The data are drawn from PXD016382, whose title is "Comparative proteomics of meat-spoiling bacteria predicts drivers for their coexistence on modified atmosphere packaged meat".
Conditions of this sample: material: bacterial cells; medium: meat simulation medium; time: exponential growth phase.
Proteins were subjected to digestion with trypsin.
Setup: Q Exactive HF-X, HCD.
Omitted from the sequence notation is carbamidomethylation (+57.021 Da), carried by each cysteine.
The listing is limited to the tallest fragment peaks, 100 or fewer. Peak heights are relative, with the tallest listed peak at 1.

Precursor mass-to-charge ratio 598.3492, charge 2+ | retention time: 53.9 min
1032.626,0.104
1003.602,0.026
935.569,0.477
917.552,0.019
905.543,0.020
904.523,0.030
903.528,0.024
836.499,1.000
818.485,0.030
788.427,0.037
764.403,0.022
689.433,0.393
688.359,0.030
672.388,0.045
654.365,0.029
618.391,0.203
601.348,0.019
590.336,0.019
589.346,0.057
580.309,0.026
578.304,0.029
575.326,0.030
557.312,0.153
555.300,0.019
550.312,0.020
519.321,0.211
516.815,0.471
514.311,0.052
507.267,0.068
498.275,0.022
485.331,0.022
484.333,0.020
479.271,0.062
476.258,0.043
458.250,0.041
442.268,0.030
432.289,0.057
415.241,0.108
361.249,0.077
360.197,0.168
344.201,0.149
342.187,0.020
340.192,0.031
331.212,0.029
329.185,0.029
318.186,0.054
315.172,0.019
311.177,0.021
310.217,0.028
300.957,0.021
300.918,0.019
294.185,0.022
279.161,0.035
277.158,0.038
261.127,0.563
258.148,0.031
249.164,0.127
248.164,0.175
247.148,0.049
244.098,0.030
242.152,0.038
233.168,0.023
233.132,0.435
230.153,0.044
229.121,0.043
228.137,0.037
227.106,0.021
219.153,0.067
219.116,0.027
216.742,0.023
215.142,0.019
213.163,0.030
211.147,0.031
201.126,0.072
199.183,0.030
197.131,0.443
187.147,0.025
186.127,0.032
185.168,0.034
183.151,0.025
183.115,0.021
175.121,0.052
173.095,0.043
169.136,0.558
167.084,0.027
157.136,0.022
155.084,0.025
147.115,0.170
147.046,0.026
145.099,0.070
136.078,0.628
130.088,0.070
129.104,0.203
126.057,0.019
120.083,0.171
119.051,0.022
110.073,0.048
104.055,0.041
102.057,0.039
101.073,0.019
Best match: YPVFAVSALTK, confident, 99%
PTMs: none
Monoisotopic mass: 1194.6649 Da
Mass error: +15.9 ppm
Backbone bonds with an ion: 10 of 10
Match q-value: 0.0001
Neutral mass: 1194.684 Da
Fragment assignments: 120.083: immonium F; 129.104: y1-H2O; 130.088: y1-NH3; 136.078: immonium Y; 147.115: y1; 169.136: int(PV-CO); 187.147: int(LT-CO); 197.131: int(PV); 215.142: int(LT); 219.116: int(FA); 219.153: int(VF-CO); 230.153: y2-H2O; 233.132: a2; 247.148: int(VF); 248.164: y2; 258.148: int(AVS); 261.127: b2; 318.186: int(VFA); 329.185: int(AVSA); 342.187: b3-H2O; 344.201: int(PVF); 360.197: b3; 361.249: y3; 415.241: int(PVFA); 432.289: y4; 479.271: a4; 507.267: b4; 514.311: int(PVFAV); 516.815: y10(2+); 519.321: y5; 550.312: a5; 578.304: b5; 589.346: prec-H2O(2+); 618.391: y6; 689.433: y7; 764.403: b7; 818.485: y8-H2O; 836.499: y8; 917.552: y9-H2O; 935.569: y9; 1032.626: y10